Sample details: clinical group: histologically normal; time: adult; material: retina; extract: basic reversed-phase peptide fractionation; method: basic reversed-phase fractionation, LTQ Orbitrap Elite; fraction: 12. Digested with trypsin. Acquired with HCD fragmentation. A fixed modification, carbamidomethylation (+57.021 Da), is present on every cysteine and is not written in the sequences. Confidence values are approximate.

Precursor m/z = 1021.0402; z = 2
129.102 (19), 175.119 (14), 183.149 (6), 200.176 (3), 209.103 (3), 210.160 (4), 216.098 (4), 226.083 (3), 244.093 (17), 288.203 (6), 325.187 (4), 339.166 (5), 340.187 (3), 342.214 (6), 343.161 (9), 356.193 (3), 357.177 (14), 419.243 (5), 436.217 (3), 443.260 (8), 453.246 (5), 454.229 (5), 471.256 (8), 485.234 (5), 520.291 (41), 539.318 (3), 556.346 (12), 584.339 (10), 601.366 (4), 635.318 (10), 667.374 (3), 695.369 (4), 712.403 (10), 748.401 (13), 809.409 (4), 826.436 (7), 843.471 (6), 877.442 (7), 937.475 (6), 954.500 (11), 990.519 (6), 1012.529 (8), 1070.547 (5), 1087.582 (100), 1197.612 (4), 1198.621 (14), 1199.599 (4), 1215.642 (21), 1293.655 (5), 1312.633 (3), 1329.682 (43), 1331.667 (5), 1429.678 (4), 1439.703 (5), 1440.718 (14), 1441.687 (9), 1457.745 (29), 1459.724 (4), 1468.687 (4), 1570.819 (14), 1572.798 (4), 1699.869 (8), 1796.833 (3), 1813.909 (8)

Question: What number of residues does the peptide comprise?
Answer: A total of 17 residues.

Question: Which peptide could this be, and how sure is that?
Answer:
  KVNELQNQPLELDTMLR, 0.99

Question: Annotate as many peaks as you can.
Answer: 1087.582 -> y_9, 1329.682 -> y_11, 520.291 -> y_4, 1457.745 -> y_12, 1215.642 -> y_10, 244.093 -> NE internal, 1198.621 -> y_10-NH3, 1570.819 -> y_13, 1440.718 -> y_12-NH3, 175.119 -> y_1, 357.177 -> NEL internal, 748.401 -> y_6, 556.346 -> a_5, 954.500 -> b_8, 584.339 -> b_5, 635.318 -> y_5, 712.403 -> b_6, 343.161 -> VNE internal, 1813.909 -> y_15, 471.256 -> b_4, 1012.529 -> prec-NH3(2+), 1699.869 -> y_14, 443.260 -> a_4, 877.442 -> y_7, 826.436 -> b_7, 937.475 -> b_8-NH3, 288.203 -> y_2, 342.214 -> b_3, 453.246 -> b_4-H2O, 485.234 -> NELQ internal, 454.229 -> b_4-NH3, 1070.547 -> y_9-NH3, 419.243 -> y_3, 339.166 -> NEL-H2O internal, 210.160 -> b_2-H2O, 809.409 -> b_7-NH3, 695.369 -> b_6-NH3, 325.187 -> b_3-NH3, 216.098 -> NE-CO internal, 356.193 -> LQN internal, 340.187 -> PLE internal, 226.083 -> NE-H2O internal, 200.176 -> a_2

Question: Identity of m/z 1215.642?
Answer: mz=1215.642; ion=y_10; description=the last 10 residues (QPLELDTMLR), charge 1+